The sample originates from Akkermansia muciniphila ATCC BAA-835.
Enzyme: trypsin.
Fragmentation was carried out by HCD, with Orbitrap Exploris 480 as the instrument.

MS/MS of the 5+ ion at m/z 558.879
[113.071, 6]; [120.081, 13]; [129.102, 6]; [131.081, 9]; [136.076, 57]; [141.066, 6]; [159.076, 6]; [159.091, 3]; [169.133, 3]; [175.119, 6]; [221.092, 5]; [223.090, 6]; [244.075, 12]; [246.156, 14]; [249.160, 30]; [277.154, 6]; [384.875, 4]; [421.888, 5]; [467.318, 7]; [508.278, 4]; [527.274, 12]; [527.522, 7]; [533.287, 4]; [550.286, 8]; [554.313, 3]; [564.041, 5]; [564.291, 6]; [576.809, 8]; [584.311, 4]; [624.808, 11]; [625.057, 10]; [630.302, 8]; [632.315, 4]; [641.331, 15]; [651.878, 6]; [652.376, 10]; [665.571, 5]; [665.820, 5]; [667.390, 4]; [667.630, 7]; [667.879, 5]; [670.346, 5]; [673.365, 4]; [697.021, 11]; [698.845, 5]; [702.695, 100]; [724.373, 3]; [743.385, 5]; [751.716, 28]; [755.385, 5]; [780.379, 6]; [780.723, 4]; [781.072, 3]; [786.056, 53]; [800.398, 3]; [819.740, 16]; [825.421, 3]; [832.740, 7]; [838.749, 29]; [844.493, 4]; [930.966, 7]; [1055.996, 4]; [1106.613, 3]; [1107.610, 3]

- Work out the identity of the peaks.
  175.119 -> y1 +R | 246.156 -> y2 +A | 508.278 -> y8^2 | 576.809 -> y9^2 +H | 384.875 -> y9^3 | 641.331 -> y10^2 +E | 698.845 -> y11^2 +D | 755.385 -> y12^2 +L | 670.346 -> y16^3 | 702.695 -> y17^3 +P | 751.716 -> y18^3 +F | 786.056 -> y19^3 +C | 819.740 -> y20^3 +T | 838.749 -> y21^3 +G | 277.154 -> b2 +IY | 630.302 -> b16^3 | 249.160 -> a2 | 131.081 -> int. GT-CO | 141.066 -> int. GT-H2O | 159.076 -> int. GT | 221.092 -> int. YG | 120.081 -> immonium F | 136.076 -> immonium Y

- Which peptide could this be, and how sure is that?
  IYGTCFPNRTQLDEHLERLEEAR - near certain, 99%

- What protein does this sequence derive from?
  Threonine--tRNA ligase (thrS, B2UMJ4), residues 178 to 200.

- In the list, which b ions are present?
  b2 and b16.